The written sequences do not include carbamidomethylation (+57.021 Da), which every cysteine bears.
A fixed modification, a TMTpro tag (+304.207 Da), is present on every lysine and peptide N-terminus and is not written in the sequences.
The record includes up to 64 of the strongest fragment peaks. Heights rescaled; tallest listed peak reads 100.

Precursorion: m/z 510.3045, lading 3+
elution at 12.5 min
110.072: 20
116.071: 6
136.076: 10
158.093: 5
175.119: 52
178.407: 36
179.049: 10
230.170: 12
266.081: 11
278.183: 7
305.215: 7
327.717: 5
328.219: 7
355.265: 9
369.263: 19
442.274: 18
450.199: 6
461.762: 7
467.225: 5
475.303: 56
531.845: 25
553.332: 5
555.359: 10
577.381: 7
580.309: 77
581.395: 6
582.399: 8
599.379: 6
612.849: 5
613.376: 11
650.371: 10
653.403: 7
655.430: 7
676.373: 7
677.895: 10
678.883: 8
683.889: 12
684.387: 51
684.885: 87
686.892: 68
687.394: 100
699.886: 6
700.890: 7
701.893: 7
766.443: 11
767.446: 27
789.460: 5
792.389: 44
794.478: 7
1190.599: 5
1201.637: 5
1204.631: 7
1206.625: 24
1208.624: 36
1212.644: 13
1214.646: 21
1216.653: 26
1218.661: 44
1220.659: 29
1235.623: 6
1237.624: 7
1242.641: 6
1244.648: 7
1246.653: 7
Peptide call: KPDIYER - 98%
Modified residues: only the fixed ones
Molecular formula: C57[13C]14H115N13[15N]4O19
Calculated monoisotopic mass: 1527.8906 Da
Precursor error: +0.7 ppm
Explained intensity: 27%
Bonds covered: 5 of 6
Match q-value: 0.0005
Species: Homo sapiens
Precursor neutral mass: 1527.892 Da
Assigned peaks: 175.119 (y1); 467.225 (y3); 580.309 (y4); 792.389 (y6); 369.263 (b1++); 475.303 (b3++); 531.845 (b4++); 613.376 (b5++); 677.895 (b6++); 158.093 (y1-NH3); 450.199 (y3-NH3); 136.076 (imm. Y); 305.215 (intact tag)

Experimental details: Sample from Homo sapiens. Recorded for this sample: strain: HCT116; material: cell lysate; extract: soluble fraction after 48-58 °C heat gradient; multiplexed treatments: water control, O-acetyl-ADP-ribose, ADP-ribose, nicotinamide, NAD, AMP (1 mM each). Cleaved with trypsin. Tandem mass spectra were obtained on Orbitrap Fusion Lumos by means of HCD fragmentation.